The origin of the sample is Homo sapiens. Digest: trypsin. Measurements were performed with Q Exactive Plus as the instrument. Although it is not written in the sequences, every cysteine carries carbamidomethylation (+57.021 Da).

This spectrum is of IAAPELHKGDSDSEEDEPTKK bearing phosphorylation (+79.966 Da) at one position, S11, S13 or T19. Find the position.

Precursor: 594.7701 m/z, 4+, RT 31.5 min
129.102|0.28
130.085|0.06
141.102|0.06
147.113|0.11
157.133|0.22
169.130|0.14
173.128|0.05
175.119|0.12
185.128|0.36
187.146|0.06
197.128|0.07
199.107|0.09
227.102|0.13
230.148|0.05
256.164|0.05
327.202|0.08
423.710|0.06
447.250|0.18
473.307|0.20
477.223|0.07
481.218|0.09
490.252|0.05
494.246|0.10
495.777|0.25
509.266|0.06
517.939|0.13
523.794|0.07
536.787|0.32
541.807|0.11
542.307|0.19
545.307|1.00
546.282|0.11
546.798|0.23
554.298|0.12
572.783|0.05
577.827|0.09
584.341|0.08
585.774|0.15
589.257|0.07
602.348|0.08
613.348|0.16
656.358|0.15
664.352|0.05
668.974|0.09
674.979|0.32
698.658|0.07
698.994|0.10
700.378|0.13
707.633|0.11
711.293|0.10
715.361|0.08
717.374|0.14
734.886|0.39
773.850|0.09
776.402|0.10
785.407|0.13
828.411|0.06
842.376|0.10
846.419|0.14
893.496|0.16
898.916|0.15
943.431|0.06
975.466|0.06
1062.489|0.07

The site of modification is S11; the peptide is IAAPELHKGDS(+79.97)DSEEDEPTKK. Placement on S11 fits y10++ at 589.257 and y9 at 1062.489; placement on S13 does not. Take y4 at 473.307, y6 at 717.374 and y7 at 846.419: this evidence fits S11 and not T19.

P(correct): 95%
Annotation:
185.128: b2
129.102: y1-H2O
157.133: a2
473.307: y4
898.916: y16-H3PO4++
846.419: y7
717.374: y6
707.633: y18+++
147.113: y1
842.376: y15-H3PO4++
773.850: y14-H3PO4++
602.348: y5
327.202: int(PTK)
584.341: y5-H2O
589.257: y10++
1062.489: y9
130.085: y1-NH3
975.466: y8
423.710: y7++
828.411: y7-H2O
256.164: b3